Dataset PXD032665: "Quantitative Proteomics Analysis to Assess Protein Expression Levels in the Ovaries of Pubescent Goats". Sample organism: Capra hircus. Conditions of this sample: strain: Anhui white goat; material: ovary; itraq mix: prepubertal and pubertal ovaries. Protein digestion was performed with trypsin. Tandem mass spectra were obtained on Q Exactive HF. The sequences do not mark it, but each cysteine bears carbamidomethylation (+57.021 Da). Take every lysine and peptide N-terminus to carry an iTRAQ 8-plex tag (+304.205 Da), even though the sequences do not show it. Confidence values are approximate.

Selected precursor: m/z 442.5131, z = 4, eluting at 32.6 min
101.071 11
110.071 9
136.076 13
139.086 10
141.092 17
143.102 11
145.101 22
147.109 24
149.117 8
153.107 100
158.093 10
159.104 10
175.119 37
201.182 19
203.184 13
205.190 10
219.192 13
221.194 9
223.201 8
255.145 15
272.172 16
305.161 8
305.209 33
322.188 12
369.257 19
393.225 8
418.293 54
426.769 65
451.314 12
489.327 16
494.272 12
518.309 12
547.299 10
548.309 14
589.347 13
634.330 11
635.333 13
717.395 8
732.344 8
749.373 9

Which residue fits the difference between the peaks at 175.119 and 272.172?
Peak-to-peak difference 97.053; matches proline (P), residue mass 97.053.

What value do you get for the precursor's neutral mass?
Neutral mass: 1766.023 Da; formula: (m/z − 1.00728) × 4.

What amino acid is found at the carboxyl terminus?
R, that is, arginine.

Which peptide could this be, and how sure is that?
KDPTQAFVPR
Confidence in the match: very strong

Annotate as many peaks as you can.
101.07	Imm-Q
158.09	y1-NH3
175.12	y1
255.15	y2-NH3
272.17	y2
369.26	b1++
426.77	b2++
518.31	y4
589.35	y5